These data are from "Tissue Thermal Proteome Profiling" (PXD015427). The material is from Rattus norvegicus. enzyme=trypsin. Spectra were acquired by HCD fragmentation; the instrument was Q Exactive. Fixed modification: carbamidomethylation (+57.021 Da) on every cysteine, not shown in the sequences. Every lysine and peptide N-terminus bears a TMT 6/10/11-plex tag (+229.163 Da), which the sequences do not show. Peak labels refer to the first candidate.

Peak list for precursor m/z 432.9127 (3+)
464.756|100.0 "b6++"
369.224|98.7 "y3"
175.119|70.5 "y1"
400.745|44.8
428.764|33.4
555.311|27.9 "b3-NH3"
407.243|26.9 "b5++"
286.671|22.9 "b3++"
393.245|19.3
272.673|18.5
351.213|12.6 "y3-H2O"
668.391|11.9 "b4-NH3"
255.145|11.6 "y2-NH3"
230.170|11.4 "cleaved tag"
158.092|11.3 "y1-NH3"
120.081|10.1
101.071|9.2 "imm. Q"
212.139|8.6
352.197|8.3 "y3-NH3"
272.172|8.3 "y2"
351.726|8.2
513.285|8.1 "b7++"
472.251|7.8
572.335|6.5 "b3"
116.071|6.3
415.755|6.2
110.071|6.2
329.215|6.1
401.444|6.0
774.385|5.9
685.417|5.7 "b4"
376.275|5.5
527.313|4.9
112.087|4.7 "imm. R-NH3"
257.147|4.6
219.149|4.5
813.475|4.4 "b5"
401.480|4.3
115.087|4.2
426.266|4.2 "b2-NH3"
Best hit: RGELQDPPR
Reliability: 99%
Formula: C52[13C]4H94N17[15N]O17
Calculated mass: 1295.7149 Da
Mass error: +1.1 ppm
Share of listed intensity explained: 68%
Cleavages seen: 6 of 8
Neutral mass: 1295.716 Da
Order not fixed by the main ion series: R1-E3